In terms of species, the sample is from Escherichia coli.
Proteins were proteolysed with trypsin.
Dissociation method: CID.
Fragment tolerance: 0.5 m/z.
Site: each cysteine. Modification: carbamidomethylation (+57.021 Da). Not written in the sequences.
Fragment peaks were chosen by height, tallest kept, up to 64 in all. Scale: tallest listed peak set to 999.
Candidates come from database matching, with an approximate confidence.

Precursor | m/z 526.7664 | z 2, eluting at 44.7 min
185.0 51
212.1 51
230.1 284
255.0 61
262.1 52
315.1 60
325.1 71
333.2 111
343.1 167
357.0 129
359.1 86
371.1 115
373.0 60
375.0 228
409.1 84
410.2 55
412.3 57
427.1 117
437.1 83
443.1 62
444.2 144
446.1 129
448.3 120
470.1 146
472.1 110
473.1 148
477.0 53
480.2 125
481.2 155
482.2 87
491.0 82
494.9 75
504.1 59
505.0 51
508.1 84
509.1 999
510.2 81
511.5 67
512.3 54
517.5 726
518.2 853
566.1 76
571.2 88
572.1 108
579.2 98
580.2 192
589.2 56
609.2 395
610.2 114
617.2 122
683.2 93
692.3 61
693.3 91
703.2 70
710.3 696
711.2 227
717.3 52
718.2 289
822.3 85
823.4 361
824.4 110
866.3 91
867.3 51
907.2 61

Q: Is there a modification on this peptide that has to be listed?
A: Negative.

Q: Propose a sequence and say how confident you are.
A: DNLTYIADK
Chance of being right: 0.99

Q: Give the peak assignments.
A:
- 517.5: precursor-H2O++
- 710.3: y6
- 609.2: y5
- 823.4: y7
- 230.1: b2
- 711.2: y6 isotope
- 343.1: b3
- 444.2: b4
- 446.1: y4
- 427.1: b4-NH3
- 610.2: y5 isotope
- 333.2: y3
- 824.4: y7 isotope
- 579.2: a5
- 693.3: y6-NH3
- 325.1: b3-H2O
- 703.2: b6-NH3
- 412.3: y7++
- 589.2: b5-H2O
- 262.1: y2
- 212.1: b2-H2O

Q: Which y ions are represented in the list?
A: y2, y3, y4, y5, y6 and y7.